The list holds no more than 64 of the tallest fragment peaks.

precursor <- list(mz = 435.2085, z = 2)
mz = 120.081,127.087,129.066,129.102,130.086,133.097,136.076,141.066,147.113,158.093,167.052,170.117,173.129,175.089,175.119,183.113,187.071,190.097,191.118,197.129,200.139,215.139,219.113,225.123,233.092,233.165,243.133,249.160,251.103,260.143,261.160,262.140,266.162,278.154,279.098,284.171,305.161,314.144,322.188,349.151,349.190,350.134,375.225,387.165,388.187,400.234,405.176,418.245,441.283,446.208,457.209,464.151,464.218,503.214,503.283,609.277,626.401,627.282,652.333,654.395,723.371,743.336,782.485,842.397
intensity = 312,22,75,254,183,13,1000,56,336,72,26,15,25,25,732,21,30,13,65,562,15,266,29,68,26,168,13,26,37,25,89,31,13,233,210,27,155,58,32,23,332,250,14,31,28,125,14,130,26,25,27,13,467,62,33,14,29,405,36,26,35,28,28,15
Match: ELYDAMK, probability 0.99
PTMs: none
Elemental formula: C38H60N8O13S
Calculated mass: 868.4001 Da
Precursor mass error: +2.7 ppm
Cleavages seen: 5 of 6
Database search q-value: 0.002
Stretches of unproven order: E1-L2
Peak identities: 129.102 y1-H2O, 130.086 y1-NH3, 136.076 immonium Y, 147.113 y1, 187.071 DA internal, 215.139 a2, 225.123 b2-H2O, 243.133 b2, 251.103 YD-CO internal, 260.143 y2-H2O, 278.154 y2, 279.098 YD internal, 314.144 y5^2+, 349.190 y3, 350.134 YDA internal, 388.187 b3-H2O, 446.208 y4-H2O, 464.218 y4, 503.214 b4-H2O, 609.277 y5-H2O, 627.282 y5

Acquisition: The biological source of the sample is Bos taurus. The sample: material: lens cortex (laser capture microdissected). The proteins were cleaved with trypsin. Precursors were fragmented using HCD; instrument: Q Exactive Plus.